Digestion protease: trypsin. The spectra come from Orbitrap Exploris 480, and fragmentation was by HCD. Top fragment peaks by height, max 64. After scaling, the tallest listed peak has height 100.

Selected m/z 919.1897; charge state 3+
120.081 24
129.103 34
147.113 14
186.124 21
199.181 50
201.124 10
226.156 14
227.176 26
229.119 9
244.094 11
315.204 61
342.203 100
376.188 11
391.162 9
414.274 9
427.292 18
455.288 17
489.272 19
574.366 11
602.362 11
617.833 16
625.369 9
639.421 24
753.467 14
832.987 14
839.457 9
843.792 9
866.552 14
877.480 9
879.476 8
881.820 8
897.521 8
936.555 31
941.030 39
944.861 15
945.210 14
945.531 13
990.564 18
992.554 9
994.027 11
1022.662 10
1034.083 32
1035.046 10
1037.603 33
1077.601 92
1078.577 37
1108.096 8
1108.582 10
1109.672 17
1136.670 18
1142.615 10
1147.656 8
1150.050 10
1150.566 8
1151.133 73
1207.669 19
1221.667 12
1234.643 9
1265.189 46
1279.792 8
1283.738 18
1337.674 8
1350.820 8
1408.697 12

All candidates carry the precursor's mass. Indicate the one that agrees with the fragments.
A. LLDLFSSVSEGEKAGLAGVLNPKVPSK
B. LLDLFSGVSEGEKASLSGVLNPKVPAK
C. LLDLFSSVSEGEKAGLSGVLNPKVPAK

Candidate C: LLDLFSSVSEGEKAGLSGVLNPKVPAK. b and y ions that find a matching peak: 18 for A, 16 for B and 22 for C.

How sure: 90%
Explained peaks:
y1 147.11
y3 315.20
y4 414.27
y6 639.42
y7 753.47
y8 866.55
y11 1109.67
y13 1279.79
y14 1350.82
y17++ 832.99
y18++ 897.52
y19++ 941.03
y20++ 990.56
y21++ 1034.08
y22++ 1077.60
y23++ 1151.13
y24++ 1207.67
y25++ 1265.19
y25+++ 843.79
b2 227.18
b3 342.20
b4 455.29
b5 602.36
y1-H2O 129.10
y2-NH3 201.12
y23-NH3++ 1142.62
a2 199.18
a4 427.29
a5 574.37
int. PK 226.16
int. LD 229.12
int. DLF 376.19
int. LDLF 489.27
imm F 120.08
Looks chimeric with: ISAVHNVSAIANGIATSDADAVVIDGFK [z=3] - b9 879.48, b10 992.55, y13 1337.67, y14 1408.70